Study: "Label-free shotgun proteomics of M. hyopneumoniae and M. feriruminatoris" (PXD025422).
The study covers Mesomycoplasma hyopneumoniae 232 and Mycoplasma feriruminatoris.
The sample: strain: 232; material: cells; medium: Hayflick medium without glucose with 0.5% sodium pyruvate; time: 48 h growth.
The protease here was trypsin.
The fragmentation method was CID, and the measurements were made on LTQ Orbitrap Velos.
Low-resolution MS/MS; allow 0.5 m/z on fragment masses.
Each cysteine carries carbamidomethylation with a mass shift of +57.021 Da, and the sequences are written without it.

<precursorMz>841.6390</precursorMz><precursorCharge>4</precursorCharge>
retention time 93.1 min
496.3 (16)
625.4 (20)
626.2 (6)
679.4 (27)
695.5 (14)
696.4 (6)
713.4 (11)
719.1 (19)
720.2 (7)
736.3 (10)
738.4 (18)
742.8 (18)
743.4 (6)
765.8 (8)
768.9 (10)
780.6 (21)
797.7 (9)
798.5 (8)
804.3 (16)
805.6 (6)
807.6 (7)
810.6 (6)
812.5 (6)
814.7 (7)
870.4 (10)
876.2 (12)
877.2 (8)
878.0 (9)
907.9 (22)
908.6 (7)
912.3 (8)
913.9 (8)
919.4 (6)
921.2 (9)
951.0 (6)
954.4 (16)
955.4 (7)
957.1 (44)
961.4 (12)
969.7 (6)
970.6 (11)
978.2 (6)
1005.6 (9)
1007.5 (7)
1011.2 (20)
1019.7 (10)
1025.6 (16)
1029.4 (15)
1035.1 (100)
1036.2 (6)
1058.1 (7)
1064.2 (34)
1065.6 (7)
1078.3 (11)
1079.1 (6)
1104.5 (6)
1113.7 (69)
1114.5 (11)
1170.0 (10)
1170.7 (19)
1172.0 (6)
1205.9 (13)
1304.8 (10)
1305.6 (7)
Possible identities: {"NYGPEAHEHPDFVM[Oxidation]LSNEAAIAESLEYASR": 0.98}
Mods: oxidation on M14
Calculated monoisotopic mass: 3362.5150 Da
Mass error: +3.5 ppm
Explained intensity: 57%
Source protein: Phosphotriesterase-related protein (mhp389, Q600R5)
Taxon: Mesomycoplasma hyopneumoniae
Peak annotations: y4 at 496.3, y5 at 625.4, y6 at 738.4, y8 at 954.4, y9 at 1025.6, b16++ at 921.2, b18+++ at 695.5, b19+++ at 719.1, b20++ at 1113.7, b20+++ at 742.8, b21++ at 1170.0, b21+++ at 780.6, b22++ at 1205.9, b22+++ at 804.3, b24+++ at 876.2, b25+++ at 913.9, b26+++ at 957.1, b28+++ at 1035.1, b29+++ at 1064.2, y7-H2O at 807.6, b24-H2O++ at 1304.8, y5 isotope at 626.2, y8 isotope at 955.4